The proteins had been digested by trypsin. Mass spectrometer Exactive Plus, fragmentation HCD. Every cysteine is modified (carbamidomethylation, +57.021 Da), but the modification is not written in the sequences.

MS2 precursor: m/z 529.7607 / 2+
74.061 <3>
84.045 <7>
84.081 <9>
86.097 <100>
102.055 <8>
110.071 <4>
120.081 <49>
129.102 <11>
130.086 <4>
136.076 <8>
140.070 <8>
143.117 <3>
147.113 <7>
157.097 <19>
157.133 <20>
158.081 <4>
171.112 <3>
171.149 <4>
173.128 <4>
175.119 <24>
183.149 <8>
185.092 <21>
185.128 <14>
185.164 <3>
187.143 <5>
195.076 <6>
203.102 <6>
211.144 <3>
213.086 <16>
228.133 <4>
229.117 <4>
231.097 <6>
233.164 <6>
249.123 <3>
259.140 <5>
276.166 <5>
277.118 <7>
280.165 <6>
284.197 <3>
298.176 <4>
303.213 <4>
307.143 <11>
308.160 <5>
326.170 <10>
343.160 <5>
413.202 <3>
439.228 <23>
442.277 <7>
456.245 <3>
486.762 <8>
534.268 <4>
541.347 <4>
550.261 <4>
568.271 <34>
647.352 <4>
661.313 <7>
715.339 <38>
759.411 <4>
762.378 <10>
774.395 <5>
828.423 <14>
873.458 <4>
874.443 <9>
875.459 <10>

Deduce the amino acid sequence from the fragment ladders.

The precursor, m/z 529.7607 with charge state 2+, has neutral mass 1057.507 Da.

y series from the C-terminal end, starting value H2O + H+ (19.018):
y1 175.119: +156.101 = R
y2 276.166: +101.047 = T
y3 439.228: +163.062 = Y
y4 568.271: +129.043 = E
y5 715.339: +147.068 = F
y6 828.423: +113.084 = L/I
From: last y ion; to: whole peptide (MH+); difference: 230.09 = a gap, perhaps E + T, or M + V

From these steps alone: [gap 230.09]LFEYTR. L = Leu or Ile.

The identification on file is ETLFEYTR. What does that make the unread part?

The gap of 230.09 is ET, calculated 230.090.
Total: 1057.508 Da calculated, 1057.507 Da from the precursor.

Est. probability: 0.99
Peak identities:
* 74.061 = immonium T
* 84.045 = immonium E-H2O
* 86.097 = immonium L/I
* 102.055 = a1
* 120.081 = immonium F
* 136.076 = immonium Y
* 175.119 = y1
* 203.102 = a2
* 213.086 = b2-H2O
* 231.097 = b2
* 249.123 = internal FE-CO
* 259.140 = y2-NH3
* 276.166 = y2
* 277.118 = internal FE
* 326.170 = b3-H2O
* 439.228 = y3
* 550.261 = y4-H2O
* 568.271 = y4
* 715.339 = y5
* 828.423 = y6
Probable co-eluting peptide: SPLDINICK (2+), giving y1 147.113, b2 185.092, b3 298.176, y2 307.143, b4 413.202, y4 534.268, y5 647.352, y6 762.378, y7 875.459